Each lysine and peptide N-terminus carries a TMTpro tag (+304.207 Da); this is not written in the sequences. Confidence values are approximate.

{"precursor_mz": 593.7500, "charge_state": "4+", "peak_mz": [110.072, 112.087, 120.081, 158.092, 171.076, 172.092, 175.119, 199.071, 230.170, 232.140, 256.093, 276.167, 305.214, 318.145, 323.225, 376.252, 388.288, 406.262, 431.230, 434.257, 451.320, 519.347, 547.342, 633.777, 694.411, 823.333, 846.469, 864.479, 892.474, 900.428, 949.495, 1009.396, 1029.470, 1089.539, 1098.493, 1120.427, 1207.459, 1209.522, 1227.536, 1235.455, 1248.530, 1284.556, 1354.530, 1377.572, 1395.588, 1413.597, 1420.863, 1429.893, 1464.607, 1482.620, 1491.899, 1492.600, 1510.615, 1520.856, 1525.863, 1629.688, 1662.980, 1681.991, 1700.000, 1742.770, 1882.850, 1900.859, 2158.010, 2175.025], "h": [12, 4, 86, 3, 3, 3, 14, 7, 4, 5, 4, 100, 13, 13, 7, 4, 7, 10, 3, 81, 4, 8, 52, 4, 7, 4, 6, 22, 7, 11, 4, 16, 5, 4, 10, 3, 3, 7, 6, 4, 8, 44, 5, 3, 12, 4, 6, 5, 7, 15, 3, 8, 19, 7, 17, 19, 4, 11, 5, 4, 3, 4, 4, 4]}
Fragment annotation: 175.119 [y1] | 276.167 [y2] | 900.428 [y7] | 1029.470 [y8] | 434.257 [b1] | 547.342 [b2] | 694.411 [b3] | 158.092 [y1-NH3] | 1098.493 [y9-H3PO4] | 1227.536 [y10-H3PO4] | 1284.556 [y11-H3PO4] | 1413.597 [y12-H3PO4] | 892.474 [b5-H3PO4] | 949.495 [b6-H3PO4] | 406.262 [a1] | 519.347 [a2] | 110.072 [imm H] | 112.087 [imm R-NH3] | 120.081 [imm F] | 305.214 [whole tag]
Likeliest peptide: ELFS(ph)EGES(ph)EHSERDTR - very high
Monoisotopic mass: 2370.9691 Da
Species: Homo sapiens
Order taken from the database: S4-S8, H10-D14

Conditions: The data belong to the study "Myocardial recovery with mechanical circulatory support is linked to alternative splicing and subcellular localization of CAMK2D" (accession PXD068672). The sample is from Homo sapiens. Experimental condition: material: left ventricular myocardium. Protein digestion was performed with trypsin. Instrument | Q Exactive HF-X. The software merged each recognised isotope cluster into one peak at charge 1.